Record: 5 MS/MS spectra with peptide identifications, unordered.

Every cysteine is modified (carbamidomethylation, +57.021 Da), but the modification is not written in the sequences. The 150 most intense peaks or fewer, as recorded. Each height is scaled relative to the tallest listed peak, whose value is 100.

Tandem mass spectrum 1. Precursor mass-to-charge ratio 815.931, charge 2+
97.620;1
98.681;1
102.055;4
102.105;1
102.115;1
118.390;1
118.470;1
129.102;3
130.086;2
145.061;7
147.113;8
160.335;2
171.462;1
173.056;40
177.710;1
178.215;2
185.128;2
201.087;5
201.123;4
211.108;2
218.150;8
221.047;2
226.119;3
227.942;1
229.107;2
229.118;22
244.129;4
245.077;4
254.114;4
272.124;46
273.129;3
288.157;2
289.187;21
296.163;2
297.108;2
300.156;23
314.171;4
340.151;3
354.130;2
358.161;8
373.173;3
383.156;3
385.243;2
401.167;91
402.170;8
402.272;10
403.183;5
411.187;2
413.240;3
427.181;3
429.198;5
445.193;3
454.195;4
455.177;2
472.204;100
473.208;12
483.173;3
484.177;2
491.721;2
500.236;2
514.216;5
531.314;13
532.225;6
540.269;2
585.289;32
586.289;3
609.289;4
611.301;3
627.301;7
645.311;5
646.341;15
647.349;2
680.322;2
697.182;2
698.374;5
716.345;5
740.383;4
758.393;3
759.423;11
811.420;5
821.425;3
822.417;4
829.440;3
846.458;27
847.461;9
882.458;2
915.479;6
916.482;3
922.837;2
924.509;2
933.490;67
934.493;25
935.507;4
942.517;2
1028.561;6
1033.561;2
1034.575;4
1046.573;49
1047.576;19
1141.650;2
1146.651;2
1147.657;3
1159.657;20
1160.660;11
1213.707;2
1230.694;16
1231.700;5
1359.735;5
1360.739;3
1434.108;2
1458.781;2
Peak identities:
y1 +K	147.113
y2 +A	218.150
y3 +A	289.187
y4 +I	402.272
y5 +E	531.314
y6 +D	646.341
y7 +I	759.423
y8 +S	846.458
y9 +S	933.490
y10 +L	1046.573
y11 +L	1159.657
y12 +A	1230.694
y13 +E	1359.735
y1-18	129.102
y1-17	130.086
y2-17	201.123
y4-17	385.243
y9-18	915.479
y10-18	1028.561
y11-18	1141.650
internal-LSS	288.157
internal-EAL-18	296.163
internal-VEA	300.156
internal-EAL	314.171
internal-IDE-18	340.151
internal-IDE	358.161
internal-SSID	403.183
internal-VEAL	413.240
internal-DEIA	429.198
internal-SIDE	445.193
imm(E)	102.055
y6 iso1	647.349
y8 iso1	847.461
y9-18 iso1	916.482
y9 iso1	934.493
y9 iso2	935.507
y10 iso1	1047.576
y11 iso1	1160.660
y12 iso1	1231.700
y13 iso1	1360.739
Putative peptide: [Acetyl]-EVEALLSSIDEIAAK isolated at M+1
Confidence: confident, 99%
Molecular formula: C71H120N16O27 | Theoretical neutral mass: 1628.8509 Da

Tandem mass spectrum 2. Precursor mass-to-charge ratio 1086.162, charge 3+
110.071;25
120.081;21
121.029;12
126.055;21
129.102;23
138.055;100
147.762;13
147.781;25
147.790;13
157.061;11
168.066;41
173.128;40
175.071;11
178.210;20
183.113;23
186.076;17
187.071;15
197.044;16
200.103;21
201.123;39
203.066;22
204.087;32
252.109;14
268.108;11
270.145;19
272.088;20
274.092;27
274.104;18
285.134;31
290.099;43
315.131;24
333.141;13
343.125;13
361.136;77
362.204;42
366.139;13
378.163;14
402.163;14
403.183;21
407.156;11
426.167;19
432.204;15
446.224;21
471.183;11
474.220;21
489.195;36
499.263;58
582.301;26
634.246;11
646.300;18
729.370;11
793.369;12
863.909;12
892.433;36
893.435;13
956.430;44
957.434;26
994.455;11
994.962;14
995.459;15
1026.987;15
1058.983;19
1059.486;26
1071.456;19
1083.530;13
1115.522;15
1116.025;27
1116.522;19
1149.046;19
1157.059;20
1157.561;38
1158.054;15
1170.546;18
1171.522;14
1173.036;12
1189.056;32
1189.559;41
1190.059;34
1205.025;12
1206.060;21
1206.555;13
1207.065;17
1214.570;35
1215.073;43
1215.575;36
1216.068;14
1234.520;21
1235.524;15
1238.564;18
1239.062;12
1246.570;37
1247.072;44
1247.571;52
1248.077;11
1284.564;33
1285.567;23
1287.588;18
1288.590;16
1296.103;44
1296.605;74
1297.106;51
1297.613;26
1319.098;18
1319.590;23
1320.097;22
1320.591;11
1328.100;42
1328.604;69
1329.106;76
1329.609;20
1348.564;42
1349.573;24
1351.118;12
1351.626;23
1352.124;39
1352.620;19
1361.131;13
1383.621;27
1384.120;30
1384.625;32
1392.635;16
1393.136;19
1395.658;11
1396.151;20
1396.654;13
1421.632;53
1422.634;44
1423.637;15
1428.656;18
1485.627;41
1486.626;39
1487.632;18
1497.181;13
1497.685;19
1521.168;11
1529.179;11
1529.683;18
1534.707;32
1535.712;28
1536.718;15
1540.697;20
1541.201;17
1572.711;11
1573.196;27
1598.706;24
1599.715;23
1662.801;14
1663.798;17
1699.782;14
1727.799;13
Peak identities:
y3 +NTK	362.204
y4 +H	499.263
y5 +M[Oxidation]	646.300
y6 +F	793.369
y7 +Y	956.430
y8 +D	1071.456
y9 +Y	1234.520
y10 +N	1348.564
y11 +H	1485.627
y12 +L	1598.706
y13(2+) +K	863.909
y15(2+) +NF	994.455
y16(2+) +E	1058.983
y17(2+) +L	1115.522
y18(2+) +F	1189.056
y19(2+) +D	1246.570
y20(2+) +Y	1328.100
b2 +IS	201.123
b4 +SD	403.183
b5 +A	474.220
b12	1383.621
y1-18	129.102
y5-64	582.301
y6-64	729.370
y7-64	892.433
y10-64	1284.564
y11-64	1421.632
y12-64	1534.707
y13-64	1662.801
y16-64(2+)	1026.987
y17-64(2+)	1083.530
y18-64(2+)	1157.059
y19-64(2+)	1214.570
y20-64(2+)	1296.103
y20-18(2+)	1319.098
b2-18	183.113
b3-18	270.145
a2	173.128
a5	446.224
internal-SSD-18	272.088
internal-SDA	274.104
internal-SSD	290.099
internal-DAQ	315.131
internal-SSDA	361.136
internal-SDAQ	402.163
internal-QYD	407.156
internal-YDF	426.167
imm(H)	110.071
imm(F)	120.081
y7-64 iso1	893.435
y7 iso1	957.434
y15(2+) iso1	994.962
y15(2+) iso2	995.459
y16(2+) iso1	1059.486
y17(2+) iso1	1116.025
y17(2+) iso2	1116.522
y18-64(2+) iso1	1157.561
y18-64(2+) iso2	1158.054
y18(2+) iso1	1189.559
y18(2+) iso2	1190.059
y19-64(2+) iso1	1215.073
y19-64(2+) iso2	1215.575
y19-64(2+) iso3	1216.068
y9 iso1	1235.524
y19(2+) iso1	1247.072
y19(2+) iso2	1247.571
y19(2+) iso3	1248.077
y10-64 iso1	1285.567
y20-64(2+) iso1	1296.605
y20-64(2+) iso2	1297.106
y20-64(2+) iso3	1297.613
y20-18(2+) iso1	1319.590
y20-18(2+) iso2	1320.097
y20-18(2+) iso3	1320.591
y20(2+) iso1	1328.604
y20(2+) iso2	1329.106
y20(2+) iso3	1329.609
y10 iso1	1349.573
b12 iso1	1384.625
y11-64 iso1	1422.634
y11-64 iso2	1423.637
y11 iso1	1486.626
y11 iso2	1487.632
y12-64 iso1	1535.712
y12-64 iso2	1536.718
y12 iso1	1599.715
y13-64 iso1	1663.798
Putative peptide: ISSDAQYDFLENFKLHNYDYFM[Oxidation]HNTK
Confidence: confident, 99%
Molecular formula: C148H206N36O46S | Theoretical neutral mass: 3255.4608 Da

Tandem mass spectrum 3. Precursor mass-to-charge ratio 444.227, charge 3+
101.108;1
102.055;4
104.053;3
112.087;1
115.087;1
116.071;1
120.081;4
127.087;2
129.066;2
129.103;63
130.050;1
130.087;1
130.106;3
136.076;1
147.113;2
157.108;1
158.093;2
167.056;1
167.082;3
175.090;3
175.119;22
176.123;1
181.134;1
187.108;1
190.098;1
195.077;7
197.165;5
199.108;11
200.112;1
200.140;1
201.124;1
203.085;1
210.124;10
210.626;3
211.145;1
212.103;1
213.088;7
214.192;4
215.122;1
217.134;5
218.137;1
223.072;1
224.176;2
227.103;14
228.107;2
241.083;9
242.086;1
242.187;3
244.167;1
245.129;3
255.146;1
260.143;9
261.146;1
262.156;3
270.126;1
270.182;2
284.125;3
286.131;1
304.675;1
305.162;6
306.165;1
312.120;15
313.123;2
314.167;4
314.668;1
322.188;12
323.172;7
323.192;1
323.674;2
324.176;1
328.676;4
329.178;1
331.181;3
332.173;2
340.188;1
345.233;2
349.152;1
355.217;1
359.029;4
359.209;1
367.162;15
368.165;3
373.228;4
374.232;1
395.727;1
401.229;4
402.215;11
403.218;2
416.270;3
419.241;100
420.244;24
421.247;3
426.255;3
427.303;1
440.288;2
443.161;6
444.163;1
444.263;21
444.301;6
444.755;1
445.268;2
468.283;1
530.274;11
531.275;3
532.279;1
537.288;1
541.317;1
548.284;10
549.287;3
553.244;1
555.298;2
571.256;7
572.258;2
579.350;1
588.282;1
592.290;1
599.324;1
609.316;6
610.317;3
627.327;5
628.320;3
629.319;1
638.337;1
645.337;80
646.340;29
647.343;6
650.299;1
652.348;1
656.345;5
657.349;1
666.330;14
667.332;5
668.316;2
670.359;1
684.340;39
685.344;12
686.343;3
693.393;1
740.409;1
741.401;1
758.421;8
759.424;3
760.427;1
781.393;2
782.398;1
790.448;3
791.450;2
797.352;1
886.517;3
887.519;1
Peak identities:
y1 +R	175.119
y2 +F	322.188
y3 +P	419.241
y3(2+)	210.124
y4 +E	548.284
y5 +P	645.337
y5(2+)	323.172
y6 +I	758.421
y7 +K	886.517
b2 +[Glu->pyro-Glu]-EE	241.083
b3 +A	312.120
b5 +MK	571.256
b5(2+)	286.131
b6 +I	684.340
b7 +P	781.393
y1-18	157.108
y1-17	158.093
y2-17	305.162
y3-18	401.229
y3-17	402.215
y4-18	530.274
y5-18	627.327
y5-18(2+)	314.167
y6-18	740.409
y6-17	741.401
b2-18	223.072
b5-18	553.244
b6-18	666.330
a2	213.088
a3	284.125
a6	656.345
internal-AM-28	175.090
internal-PE-28	199.108
internal-AM	203.085
internal-IP	211.145
internal-KI-28	214.192
internal-PF-28	217.134
internal-PE	227.103
internal-KI	242.187
internal-PF	245.129
internal-MK	260.143
internal-AMK	331.181
internal-IPE	340.188
internal-MKI	373.228
internal-AMKI	444.263
internal-KIPE	468.283
imm(K)	101.108
imm(E)	102.055
imm(M)	104.053
imm(R-17)	112.087
imm(F)	120.081
y1 iso1	176.123
internal-PE-28 iso1	200.112
y3(2+) iso1	210.626
internal-PF-28 iso1	218.137
internal-PE iso1	228.107
b2 iso1	242.086
internal-MK iso1	261.146
y2-17 iso1	306.165
b3 iso1	313.123
y5-18(2+) iso1	314.668
y2 iso1	323.192
y5(2+) iso1	323.674
y5(2+) iso2	324.176
internal-MKI iso1	374.232
y3-17 iso1	403.218
y3 iso1	420.244
y3 iso2	421.247
internal-AMKI iso1	445.268
y4-18 iso1	531.275
y4-18 iso2	532.279
y4 iso1	549.287
b5 iso1	572.258
y5-18 iso1	628.320
y5-18 iso2	629.319
y5 iso1	646.340
y5 iso2	647.343
a6 iso1	657.349
b6-18 iso1	667.332
b6 iso1	685.344
b6 iso2	686.343
y6 iso1	759.424
y6 iso2	760.427
b7 iso1	782.398
y7 iso1	887.519
Putative peptide: [Glu->pyro-Glu]-EEAMKIPEPFR isolated at M+2
Confidence: confident, 99%
Molecular formula: C60H93N15O17S | Theoretical neutral mass: 1327.6595 Da

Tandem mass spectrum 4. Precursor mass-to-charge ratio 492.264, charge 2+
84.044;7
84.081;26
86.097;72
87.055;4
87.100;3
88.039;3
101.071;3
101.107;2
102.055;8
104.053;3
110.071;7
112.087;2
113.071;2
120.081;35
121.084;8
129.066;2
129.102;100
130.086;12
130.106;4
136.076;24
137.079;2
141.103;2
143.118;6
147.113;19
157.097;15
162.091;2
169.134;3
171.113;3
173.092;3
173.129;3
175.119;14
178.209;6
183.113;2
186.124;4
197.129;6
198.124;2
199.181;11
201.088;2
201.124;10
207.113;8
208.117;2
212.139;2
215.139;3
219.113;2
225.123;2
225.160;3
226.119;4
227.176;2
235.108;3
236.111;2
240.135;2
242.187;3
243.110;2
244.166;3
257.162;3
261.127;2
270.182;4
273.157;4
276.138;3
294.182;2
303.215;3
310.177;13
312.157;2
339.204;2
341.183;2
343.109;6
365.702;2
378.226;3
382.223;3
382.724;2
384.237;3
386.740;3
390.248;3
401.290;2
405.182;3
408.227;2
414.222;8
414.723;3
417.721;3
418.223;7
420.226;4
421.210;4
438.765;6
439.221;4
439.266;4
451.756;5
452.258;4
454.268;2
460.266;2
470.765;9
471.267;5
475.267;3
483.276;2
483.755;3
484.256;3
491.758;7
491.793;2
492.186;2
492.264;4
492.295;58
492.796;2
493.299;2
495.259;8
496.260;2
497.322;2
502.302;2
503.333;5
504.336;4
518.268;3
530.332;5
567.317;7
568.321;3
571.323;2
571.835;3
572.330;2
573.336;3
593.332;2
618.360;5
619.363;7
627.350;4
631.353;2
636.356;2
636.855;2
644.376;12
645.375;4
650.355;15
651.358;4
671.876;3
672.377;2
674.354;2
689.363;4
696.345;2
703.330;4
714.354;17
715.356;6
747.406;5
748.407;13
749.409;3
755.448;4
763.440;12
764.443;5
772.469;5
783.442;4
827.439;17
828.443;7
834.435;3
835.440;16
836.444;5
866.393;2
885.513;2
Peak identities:
y1 +K	147.113
y2 +Y	310.177
y3 +E	439.221
y4 +K	567.317
y5 +M[Oxidation]	714.354
y6 +I	827.439
y6(2+)	414.222
y1-18	129.102
y1-17	130.086
y3-18	421.210
y5-64	650.355
y5-18	696.345
y6-64	763.440
y6-64(2+)	382.223
internal-M[Oxidation]KE	405.182
internal-IM[Oxidation]KE	518.268
imm(E-18)	84.044
imm(K-17)	84.081
imm(L/I)	86.097
imm(K)	101.107
imm(E)	102.055
imm(M)	104.053
imm(Y)	136.076
imm(L/I) iso1	87.100
y1-18 iso1	130.106
imm(Y) iso1	137.079
y6-64(2+) iso1	382.724
y6(2+) iso1	414.723
y4 iso1	568.321
y5-64 iso1	651.358
y5 iso1	715.356
y6-64 iso1	764.443
y6 iso1	828.443
Putative peptide: [Acetyl]-IIM[Oxidation]KEYK isolated at M+1
Confidence: probable, 90%
Molecular formula: C45H75N9O13S | Theoretical neutral mass: 981.5205 Da

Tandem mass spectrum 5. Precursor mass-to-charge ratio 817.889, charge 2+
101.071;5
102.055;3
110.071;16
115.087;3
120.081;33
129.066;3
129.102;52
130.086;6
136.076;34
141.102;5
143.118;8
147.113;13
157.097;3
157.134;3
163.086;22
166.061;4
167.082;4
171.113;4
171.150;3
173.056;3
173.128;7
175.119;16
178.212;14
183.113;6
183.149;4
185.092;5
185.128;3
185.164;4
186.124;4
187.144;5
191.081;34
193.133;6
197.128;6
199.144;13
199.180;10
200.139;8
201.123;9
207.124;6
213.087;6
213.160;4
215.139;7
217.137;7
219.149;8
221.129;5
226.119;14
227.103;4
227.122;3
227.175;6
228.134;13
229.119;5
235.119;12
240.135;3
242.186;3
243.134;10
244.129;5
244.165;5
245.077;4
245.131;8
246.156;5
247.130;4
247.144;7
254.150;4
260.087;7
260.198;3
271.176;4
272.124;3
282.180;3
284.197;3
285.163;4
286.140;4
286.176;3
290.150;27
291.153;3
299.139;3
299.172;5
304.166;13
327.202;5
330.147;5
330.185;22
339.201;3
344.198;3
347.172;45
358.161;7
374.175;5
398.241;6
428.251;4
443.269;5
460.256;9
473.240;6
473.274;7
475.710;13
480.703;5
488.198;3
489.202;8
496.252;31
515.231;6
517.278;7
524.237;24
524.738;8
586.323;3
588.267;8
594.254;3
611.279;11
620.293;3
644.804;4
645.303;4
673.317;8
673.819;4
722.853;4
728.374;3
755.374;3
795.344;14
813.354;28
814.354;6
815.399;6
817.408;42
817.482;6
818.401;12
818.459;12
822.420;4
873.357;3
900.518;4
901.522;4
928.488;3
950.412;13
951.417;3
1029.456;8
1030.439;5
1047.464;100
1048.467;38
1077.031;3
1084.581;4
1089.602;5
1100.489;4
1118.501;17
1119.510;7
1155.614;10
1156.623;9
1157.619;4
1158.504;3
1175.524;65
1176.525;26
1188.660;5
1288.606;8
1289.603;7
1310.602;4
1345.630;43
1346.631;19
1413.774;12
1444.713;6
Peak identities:
y1 +R	175.119
y2 +A	246.156
y4 +SY	496.252
y5 +D	611.279
y6 +W[Oxidation]	813.354
y7 +H	950.412
y7(2+)	475.710
y8 +P	1047.464
y8(2+)	524.237
y9 +A	1118.501
y10 +G	1175.524
y10(2+)	588.267
y11 +L	1288.606
y11(2+)	644.804
y12 +G	1345.630
y12(2+)	673.317
y13(2+) +V	722.853
y5-17	594.254
y6-18	795.344
y8-18	1029.456
y8-17	1030.439
y8-18(2+)	515.231
y9-18	1100.489
y10-17	1158.504
internal-GA-28	101.071
internal-GA	129.066
internal-VG-28	129.102
internal-GL-28	143.118
internal-VG	157.097
internal-GL	171.113
internal-PH-28	207.124
internal-GAP	226.119
internal-GLG	228.134
internal-PH	235.119
internal-GLGA	299.172
internal-VGLG	327.202
internal-LGAP	339.201
imm(H)	110.071
imm(F)	120.081
imm(Y)	136.076
internal-GAP iso1	227.122
y8(2+) iso1	524.738
y11(2+) iso1	645.303
y12(2+) iso1	673.819
y6 iso1	814.354
y7 iso1	951.417
y8 iso1	1048.467
y9 iso1	1119.510
y10 iso1	1176.525
y11 iso1	1289.603
y12 iso1	1346.631
Putative peptide: [Acetyl]-FVGLGAPHW[Oxidation]DSYAR isolated at M+1
Confidence: probable, 90%
Molecular formula: C76H104N20O21 | Theoretical neutral mass: 1632.7685 Da

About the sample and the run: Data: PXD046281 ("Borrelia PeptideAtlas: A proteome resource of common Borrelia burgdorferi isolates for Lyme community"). Taxon: Borreliella burgdorferi. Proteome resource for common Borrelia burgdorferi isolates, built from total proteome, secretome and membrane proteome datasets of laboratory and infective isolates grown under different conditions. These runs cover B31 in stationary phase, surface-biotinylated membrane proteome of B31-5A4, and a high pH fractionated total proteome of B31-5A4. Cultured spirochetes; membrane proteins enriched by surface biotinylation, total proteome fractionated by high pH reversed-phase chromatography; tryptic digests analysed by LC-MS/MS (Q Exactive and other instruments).